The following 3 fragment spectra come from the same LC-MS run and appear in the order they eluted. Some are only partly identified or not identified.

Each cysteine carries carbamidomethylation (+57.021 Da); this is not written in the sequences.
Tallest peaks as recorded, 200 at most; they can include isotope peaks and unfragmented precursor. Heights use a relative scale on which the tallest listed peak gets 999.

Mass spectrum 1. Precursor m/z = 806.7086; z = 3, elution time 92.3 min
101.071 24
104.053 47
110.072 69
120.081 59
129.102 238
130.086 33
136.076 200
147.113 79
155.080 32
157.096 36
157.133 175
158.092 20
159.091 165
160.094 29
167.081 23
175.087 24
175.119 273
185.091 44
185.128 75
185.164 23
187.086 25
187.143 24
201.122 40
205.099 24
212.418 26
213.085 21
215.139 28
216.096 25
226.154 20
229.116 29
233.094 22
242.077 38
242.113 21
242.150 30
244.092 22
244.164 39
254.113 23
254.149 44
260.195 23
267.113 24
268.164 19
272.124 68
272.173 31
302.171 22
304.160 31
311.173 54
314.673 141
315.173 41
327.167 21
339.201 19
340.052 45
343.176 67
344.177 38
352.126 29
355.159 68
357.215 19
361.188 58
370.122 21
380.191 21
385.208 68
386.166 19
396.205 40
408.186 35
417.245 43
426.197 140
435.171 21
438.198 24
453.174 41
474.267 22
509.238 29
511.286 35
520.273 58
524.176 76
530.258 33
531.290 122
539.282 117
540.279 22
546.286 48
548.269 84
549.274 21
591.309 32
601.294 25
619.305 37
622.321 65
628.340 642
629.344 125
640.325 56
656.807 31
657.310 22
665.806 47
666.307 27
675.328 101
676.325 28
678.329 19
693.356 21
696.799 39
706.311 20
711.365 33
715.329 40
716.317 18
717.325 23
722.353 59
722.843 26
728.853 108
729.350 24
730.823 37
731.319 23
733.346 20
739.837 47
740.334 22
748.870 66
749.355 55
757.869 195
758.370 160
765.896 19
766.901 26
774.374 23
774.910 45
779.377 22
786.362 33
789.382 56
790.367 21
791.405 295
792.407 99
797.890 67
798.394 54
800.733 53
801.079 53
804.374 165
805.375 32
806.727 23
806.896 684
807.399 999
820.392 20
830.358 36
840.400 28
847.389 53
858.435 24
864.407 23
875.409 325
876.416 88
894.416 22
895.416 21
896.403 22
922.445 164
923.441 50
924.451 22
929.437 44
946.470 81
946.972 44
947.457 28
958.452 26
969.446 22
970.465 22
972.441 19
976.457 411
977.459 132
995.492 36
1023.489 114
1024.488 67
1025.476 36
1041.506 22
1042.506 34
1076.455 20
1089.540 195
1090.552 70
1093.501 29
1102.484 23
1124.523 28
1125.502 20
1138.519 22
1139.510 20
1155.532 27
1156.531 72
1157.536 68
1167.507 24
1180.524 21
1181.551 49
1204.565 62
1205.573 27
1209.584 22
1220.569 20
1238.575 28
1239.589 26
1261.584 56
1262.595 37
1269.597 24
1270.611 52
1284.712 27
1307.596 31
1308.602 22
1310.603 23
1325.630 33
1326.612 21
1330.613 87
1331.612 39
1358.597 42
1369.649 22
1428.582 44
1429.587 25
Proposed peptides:
- (fo)-KDLYANNVM(ox)SGGTTMYPGIADR (0.65)
- K(fo)DLYANNVM(ox)SGGTTMYPGIADR (0.20)
- something else (0.15)
The site of the modification is ambiguous.
Labelled peaks for the leading candidate: 628.340 [y6], 791.405 [y7], 175.119 [y1], 129.102 [a1], 136.076 [imm Y], 157.133 [internal-IA-CO], 922.445 [y8], 314.673 [y6++], 629.344 [y6 isotope], 531.290 [y5], 1023.489 [y9], 792.407 [y7 isotope], 548.269 [b4], 946.470 [b8], 185.128 [internal-IA], 385.208 [b3], 272.124 [b2], 343.176 [y3-H2O], 1024.488 [y9 isotope], 361.188 [y3], 520.273 [a4], 847.389 [b7], 923.441 [y8 isotope], 1181.551 [y11], 104.053 [imm M], 739.837 [b14-H2O++], 929.437 [b8-NH3], 315.173 [y6++ isotope], 396.205 [y7++], 201.122 [internal-DL-CO], 715.329 [b6-H2O], 1331.612 [b13-CH4SO], 619.305 [b5], 157.096 [b1], 830.358 [b7-NH3], 530.258 [b4-H2O], 786.362 [y15++], 1325.630 [y13], 591.309 [a5], 155.080 [internal-PG], 1307.596 [y13-H2O], 242.150 [internal-GIA], 229.116 [internal-DL], 1093.501 [b9], 1238.575 [y12], 1124.523 [y10], 216.096 [internal-GGT], 601.294 [b5-H2O], 205.099 [internal-TM-CO], 254.113 [b2-H2O], 774.374 [y7-NH3], 740.334 [b14-H2O++ isotope], 1308.602 [y13-H2O isotope], 474.267 [y4], 233.094 [internal-TM], 924.451 [y8 2nd isotope], 1180.524 [b10], 549.274 [b4 isotope], 733.346 [b6], 1076.455 [b9-NH3], 158.092 [y1-NH3], 1220.569 [y12-H2O], 268.164 [internal-PGI], 339.201 [internal-PGIA], 357.215 [a3], 716.317 [b6-NH3]

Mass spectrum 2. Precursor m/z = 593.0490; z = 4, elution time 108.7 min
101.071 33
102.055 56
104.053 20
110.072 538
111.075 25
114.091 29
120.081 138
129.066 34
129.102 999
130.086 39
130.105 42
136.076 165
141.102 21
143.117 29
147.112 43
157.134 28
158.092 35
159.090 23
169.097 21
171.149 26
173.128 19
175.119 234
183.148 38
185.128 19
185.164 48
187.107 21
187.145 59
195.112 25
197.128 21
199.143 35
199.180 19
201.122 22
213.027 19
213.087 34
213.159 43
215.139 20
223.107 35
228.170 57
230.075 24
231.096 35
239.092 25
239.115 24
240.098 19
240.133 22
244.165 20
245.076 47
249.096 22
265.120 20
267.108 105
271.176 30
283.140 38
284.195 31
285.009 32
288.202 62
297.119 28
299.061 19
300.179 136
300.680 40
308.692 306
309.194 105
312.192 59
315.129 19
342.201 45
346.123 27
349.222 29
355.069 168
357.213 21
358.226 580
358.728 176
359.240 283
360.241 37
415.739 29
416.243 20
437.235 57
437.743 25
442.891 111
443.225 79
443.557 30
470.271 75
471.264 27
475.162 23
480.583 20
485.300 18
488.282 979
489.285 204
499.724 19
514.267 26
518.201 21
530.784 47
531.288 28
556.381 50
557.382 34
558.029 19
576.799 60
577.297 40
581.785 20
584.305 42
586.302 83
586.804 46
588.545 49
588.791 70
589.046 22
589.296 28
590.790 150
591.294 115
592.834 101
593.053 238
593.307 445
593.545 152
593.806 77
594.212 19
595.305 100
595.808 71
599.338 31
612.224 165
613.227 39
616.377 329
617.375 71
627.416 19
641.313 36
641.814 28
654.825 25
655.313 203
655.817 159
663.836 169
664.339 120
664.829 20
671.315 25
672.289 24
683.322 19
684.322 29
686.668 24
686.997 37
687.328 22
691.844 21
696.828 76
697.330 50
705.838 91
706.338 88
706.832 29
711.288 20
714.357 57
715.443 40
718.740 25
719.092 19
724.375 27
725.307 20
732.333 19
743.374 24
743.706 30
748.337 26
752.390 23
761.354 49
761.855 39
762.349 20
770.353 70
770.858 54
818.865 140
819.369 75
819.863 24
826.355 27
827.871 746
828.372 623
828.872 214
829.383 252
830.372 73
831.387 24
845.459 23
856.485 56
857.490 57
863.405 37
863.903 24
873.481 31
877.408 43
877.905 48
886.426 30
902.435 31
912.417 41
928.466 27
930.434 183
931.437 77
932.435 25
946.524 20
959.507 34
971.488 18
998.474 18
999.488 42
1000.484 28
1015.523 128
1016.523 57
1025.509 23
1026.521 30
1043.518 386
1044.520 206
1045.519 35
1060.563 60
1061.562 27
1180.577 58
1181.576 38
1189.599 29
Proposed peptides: no reliable match

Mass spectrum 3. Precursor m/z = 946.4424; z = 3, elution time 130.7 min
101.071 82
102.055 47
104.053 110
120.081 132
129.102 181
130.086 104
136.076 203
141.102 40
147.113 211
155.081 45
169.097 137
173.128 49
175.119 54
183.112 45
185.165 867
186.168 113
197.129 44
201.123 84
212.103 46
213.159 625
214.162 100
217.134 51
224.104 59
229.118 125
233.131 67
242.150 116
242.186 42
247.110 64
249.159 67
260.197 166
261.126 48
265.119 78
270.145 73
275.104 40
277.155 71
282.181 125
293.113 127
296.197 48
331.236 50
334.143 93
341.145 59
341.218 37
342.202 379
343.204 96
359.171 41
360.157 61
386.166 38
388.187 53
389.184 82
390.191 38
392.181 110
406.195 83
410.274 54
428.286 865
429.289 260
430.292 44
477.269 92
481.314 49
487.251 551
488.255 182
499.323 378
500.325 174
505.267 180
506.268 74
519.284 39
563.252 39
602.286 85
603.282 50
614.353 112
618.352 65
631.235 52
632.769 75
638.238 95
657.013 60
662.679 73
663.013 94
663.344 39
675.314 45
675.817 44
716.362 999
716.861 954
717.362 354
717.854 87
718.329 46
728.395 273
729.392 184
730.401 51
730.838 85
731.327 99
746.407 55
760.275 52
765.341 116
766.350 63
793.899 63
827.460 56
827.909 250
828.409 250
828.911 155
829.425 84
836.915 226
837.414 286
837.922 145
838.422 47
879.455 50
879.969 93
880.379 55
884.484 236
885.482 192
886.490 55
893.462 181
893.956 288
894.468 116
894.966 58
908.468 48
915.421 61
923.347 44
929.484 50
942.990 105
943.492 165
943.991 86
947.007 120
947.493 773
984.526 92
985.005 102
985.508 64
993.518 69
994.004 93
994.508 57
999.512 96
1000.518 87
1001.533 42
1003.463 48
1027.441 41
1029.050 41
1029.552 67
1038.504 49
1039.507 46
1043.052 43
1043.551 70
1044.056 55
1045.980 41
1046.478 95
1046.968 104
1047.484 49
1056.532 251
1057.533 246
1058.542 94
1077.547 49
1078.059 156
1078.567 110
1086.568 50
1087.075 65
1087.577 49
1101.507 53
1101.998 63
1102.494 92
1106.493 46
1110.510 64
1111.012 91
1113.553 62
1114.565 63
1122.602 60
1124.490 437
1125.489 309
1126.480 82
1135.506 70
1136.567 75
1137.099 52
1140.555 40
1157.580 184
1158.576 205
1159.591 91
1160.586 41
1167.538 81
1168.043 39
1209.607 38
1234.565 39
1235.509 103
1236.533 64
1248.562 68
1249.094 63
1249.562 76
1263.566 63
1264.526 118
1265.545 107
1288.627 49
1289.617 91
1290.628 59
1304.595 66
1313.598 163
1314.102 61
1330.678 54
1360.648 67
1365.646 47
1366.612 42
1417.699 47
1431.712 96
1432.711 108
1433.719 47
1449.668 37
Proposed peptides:
- IVEYLQSYDEITAMTGDGVNDAPALK with an aluminium ion in place of three protons (+23.958 Da) (unlocalised) (0.90)
Labelled peaks: 185.165 [a2], 428.286 [y4], 213.159 [b2], 487.251 [b4-H2O], 342.202 [b3], 499.323 [y5], 728.395 [y7], 429.289 [y4 isotope], 1056.532 [y11], 1057.533 [y11 isotope], 884.484 [y9], 147.113 [y1], 1158.576 [y12 isotope], 136.076 [imm Y], 885.482 [y9 isotope], 1157.580 [y12], 729.392 [y7 isotope], 488.255 [b4-H2O isotope], 129.102 [y1-H2O], 505.267 [b4], 500.325 [y5 isotope], 260.197 [y2], 169.097 [internal-AP], 293.113 [internal-EY], 282.181 [internal-PAL], 229.118 [internal-VE], 1264.526 [b10], 242.150 [internal-LQ], 186.168 [a2 isotope], 614.353 [y6], 104.053 [imm M], 392.181 [internal-VEY], 130.086 [y1-NH3], 214.162 [b2 isotope], 343.204 [b3 isotope], 999.512 [y10], 1058.542 [y11 2nd isotope], 477.269 [a4], 1000.518 [y10 isotope], 201.123 [internal-VE-CO], 406.195 [internal-EYL], 101.071 [imm Q], 265.119 [internal-EY-CO], 506.268 [b4 isotope], 277.155 [internal-YL], 1248.562 [y23++], 249.159 [internal-YL-CO], 618.352 [b5], 1236.533 [a10], 827.460 [y8], 886.490 [y9 2nd isotope], 746.407 [b6], 410.274 [y4-H2O], 388.187 [internal-EYL-H2O], 730.401 [y7 2nd isotope], 331.236 [y3], 1288.627 [y13], 102.055 [imm E], 430.292 [y4 2nd isotope], 242.186 [y2-H2O], 1140.555 [y12-NH3], 275.104 [internal-EY-H2O], 141.102 [internal-AP-CO], 386.166 [internal-DGVN]

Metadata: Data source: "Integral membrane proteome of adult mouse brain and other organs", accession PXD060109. The sample is from Mus musculus. Protein cleavage by trypsin.